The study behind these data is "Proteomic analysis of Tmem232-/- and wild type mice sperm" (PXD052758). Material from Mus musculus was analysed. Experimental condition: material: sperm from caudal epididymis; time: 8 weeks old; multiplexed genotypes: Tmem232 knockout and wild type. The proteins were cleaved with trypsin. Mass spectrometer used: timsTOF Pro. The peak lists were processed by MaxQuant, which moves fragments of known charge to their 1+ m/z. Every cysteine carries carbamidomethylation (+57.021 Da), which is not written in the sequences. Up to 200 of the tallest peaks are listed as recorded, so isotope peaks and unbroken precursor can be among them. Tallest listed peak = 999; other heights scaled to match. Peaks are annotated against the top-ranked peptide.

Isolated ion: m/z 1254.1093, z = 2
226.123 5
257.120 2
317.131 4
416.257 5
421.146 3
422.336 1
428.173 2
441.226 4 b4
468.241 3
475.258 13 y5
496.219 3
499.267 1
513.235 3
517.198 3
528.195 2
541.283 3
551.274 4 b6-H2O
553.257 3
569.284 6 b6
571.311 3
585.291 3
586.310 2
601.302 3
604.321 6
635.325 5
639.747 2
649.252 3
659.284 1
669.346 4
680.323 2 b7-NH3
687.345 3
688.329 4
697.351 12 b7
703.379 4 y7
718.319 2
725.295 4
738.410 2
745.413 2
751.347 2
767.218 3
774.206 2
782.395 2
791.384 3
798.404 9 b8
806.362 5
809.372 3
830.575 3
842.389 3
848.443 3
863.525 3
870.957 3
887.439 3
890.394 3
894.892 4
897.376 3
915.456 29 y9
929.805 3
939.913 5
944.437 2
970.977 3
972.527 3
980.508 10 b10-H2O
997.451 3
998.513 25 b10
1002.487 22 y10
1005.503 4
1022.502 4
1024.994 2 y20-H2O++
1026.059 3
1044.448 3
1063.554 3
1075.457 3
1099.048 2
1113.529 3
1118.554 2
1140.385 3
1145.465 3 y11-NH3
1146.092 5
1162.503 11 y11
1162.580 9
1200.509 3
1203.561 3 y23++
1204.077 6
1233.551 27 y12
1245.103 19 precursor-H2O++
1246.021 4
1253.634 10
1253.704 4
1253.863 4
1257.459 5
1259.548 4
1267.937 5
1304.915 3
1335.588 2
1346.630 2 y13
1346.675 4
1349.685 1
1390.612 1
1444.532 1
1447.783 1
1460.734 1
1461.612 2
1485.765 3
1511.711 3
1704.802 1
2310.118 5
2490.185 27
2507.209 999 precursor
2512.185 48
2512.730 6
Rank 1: TPLEGAQTSIYLACSPDVEGVSGR 90%
Modified residues: only the fixed ones; Formula: C106H171N29O39S; Theoretical neutral mass: 2506.2010 Da; Mass error: +1.2 ppm; Intensity explained: 77%; Taxon: Mus musculus; Observed mass: 2506.204 Da; Order taken from the database: P2-E4, G5-A6, S9-I10, P16-D17, V18-E19, G20-R24